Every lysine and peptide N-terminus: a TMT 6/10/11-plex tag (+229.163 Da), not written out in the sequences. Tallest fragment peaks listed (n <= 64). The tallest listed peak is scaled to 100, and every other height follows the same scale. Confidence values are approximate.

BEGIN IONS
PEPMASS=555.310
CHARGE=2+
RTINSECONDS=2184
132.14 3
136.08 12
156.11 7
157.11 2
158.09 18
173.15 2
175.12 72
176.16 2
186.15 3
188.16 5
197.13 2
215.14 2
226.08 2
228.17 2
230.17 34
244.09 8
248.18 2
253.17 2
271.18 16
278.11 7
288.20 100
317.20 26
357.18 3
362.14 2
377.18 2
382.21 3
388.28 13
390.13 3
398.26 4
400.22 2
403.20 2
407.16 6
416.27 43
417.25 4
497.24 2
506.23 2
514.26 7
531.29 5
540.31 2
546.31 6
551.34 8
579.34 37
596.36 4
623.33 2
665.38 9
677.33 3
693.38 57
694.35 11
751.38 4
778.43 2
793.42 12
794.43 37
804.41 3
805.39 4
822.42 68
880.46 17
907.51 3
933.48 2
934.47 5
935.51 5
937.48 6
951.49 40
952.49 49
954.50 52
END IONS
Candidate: SVYNELR
Probability correct: 0.99
Mods: only the fixed ones
Chemical formula: C46[13C]4H81N12[15N]O15
Calculated monoisotopic mass: 1108.6080 Da
Explained intensity: 74%
Backbone bonds with an ion: 6 of 6
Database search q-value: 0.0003
Source protein: NADH dehydrogenase [ubiquinone] 1 alpha subcomplex subunit 10, mitochondrial (ND-42, P91929)
Residues: 213-219
Order not fixed by the main ion series: none
Fragment ions: 136.08 imm(Y) | 157.11 y1-H2O | 158.09 y1-NH3 | 175.12 y1 | 226.08 NE-H2O internal | 230.17 whole tag | 244.09 NE internal | 271.18 y2-NH3 | 278.11 YN internal | 288.20 y2 | 317.20 b1 | 357.18 NEL internal | 377.18 VYN internal | 388.28 a2 | 398.26 b2-H2O | 400.22 y3-NH3 | 407.16 YNE internal | 416.27 b2 | 417.25 y3 | 506.23 VYNE internal | 514.26 y4-NH3 | 531.29 y4 | 546.31 parent-H2O^2 | 551.34 a3 | 579.34 b3 | 665.38 a4 | 677.33 y5-NH3 | 693.38 b4 | 694.35 y5 | 793.42 y6 | 794.43 a5 | 804.41 b5-H2O | 805.39 b5-NH3 | 822.42 b5 | 907.51 a6 | 935.51 b6

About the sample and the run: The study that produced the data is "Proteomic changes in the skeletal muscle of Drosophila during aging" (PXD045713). In terms of species, the sample is from Drosophila melanogaster. Conditions of this sample: run type: fraction series; strain: w1118; material: thorax (skeletal muscle), male; mixed conditions: age 1 week and 8 weeks; fraction: 13. Peptides were produced with trypsin as the protease. Fragmentation by HCD; spectra measured on Orbitrap Fusion.